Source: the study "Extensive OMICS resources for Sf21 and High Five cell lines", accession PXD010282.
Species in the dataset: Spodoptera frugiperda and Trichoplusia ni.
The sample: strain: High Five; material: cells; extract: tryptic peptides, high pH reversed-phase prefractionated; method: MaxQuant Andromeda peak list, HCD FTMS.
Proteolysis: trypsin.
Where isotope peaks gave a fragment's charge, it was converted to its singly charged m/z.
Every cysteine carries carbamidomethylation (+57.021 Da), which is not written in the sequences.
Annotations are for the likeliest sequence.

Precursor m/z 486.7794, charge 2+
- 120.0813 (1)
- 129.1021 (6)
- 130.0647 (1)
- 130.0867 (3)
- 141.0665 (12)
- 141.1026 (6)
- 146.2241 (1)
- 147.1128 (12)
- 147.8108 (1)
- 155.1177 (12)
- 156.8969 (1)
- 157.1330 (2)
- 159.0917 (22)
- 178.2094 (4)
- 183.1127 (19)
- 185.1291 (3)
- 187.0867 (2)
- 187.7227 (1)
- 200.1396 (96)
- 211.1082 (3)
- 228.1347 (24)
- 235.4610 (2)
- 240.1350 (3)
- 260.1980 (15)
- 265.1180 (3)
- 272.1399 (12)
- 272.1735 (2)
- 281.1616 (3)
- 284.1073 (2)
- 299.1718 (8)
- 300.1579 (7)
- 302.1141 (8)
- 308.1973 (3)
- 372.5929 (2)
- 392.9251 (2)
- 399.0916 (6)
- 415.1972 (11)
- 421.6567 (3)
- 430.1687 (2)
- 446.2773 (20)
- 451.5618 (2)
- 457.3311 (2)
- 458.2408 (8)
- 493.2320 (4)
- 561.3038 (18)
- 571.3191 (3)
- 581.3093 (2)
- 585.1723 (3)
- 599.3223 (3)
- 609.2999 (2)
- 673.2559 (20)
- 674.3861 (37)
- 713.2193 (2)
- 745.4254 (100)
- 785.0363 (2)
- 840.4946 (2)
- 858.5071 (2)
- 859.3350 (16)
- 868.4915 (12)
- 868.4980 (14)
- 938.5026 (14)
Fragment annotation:
  147.1128 y1
  260.1980 y2
  446.2773 y3
  561.3038 y4
  674.3861 y5
  745.4254 y6
  858.5071 y7
  228.1347 b2
  299.1718 b3
  129.1021 y1-H2O
  130.0867 y1-NH3
  840.4946 y7-H2O
  211.1082 b2-NH3
  281.1616 b3-H2O
  200.1396 a2
  157.1330 LA-CO internal
  185.1291 LA internal
  300.1579 ALD internal
  302.1141 DW internal
  415.1972 LDW internal
  159.0917 imm(W)
Top candidate: NLALDWLK
Reliability: very high
Formula: C46H73N11O12
Calculated monoisotopic mass: 971.5440 Da
Share of listed intensity explained: 65%
Cleavages seen: 7 of 7
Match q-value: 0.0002
Observed mass: 971.544 Da